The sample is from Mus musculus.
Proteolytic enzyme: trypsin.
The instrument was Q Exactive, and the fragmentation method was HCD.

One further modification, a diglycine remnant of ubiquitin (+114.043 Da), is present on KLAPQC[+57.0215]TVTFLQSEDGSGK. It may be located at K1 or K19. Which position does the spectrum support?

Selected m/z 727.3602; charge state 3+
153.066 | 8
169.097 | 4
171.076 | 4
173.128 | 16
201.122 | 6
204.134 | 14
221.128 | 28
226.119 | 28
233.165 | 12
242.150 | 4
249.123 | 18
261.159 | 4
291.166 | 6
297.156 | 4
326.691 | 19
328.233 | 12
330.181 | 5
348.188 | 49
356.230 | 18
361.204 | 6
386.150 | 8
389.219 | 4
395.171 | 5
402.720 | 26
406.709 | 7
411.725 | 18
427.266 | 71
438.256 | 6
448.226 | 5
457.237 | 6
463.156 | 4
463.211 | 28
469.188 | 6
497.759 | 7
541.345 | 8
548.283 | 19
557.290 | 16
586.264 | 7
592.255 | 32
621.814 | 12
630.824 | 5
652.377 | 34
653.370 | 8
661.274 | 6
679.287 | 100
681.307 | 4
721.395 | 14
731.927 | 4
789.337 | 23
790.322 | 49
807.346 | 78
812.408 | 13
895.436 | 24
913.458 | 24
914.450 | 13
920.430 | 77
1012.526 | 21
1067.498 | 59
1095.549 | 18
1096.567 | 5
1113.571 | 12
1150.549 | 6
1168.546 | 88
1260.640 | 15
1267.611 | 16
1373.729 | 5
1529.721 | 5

K1 fits y7 at 679.287, y8 at 807.346 and y11 at 1168.546; the alternative, K19, fails to. Position of the modification: K1. Written out: K[+114.0429]LAPQC[+57.0215]TVTFLQSEDGSGK.

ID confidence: 99%
Peak labels: 679.29: y7, 1168.55: y11, 807.35: y8, 920.43: y9, 427.27: b3, 1067.50: y10, 790.32: y8-17, 348.19: y4, 652.38: b5, 592.26: y6, 221.13: TF-28 internal, 226.12: PQ internal, 463.21: y5, 895.44: b7-18, 913.46: b7, 789.34: y8-18, 1012.53: b8, 326.69: b5^2, 548.28: b9-18^2, 249.12: TF internal, 356.23: b2, 1095.55: b9-18, 1267.61: y12, 557.29: b9^2, 173.13: TV-28 internal, 1260.64: b10, 204.13: y2, 812.41: b6, 621.81: b10-18^2, 328.23: a2, 1113.57: b9, 233.17: FL-28 internal, 386.15: PQC[+57.0215] internal, 497.76: b8-18^2, 406.71: b6^2, 586.26: PQC[+57.0215]TV internal, 291.17: y3, 201.12: TV internal, 457.24: b7^2, 661.27: y7-18, 1150.55: y11-18, 448.23: b7-18^2, 330.18: y4-18, 1373.73: b11, 395.17: y8-18^2, 630.82: b10^2, 169.10: AP internal, 297.16: APQ internal, 261.16: FL internal, 242.15: LQ internal, 389.22: FLQ internal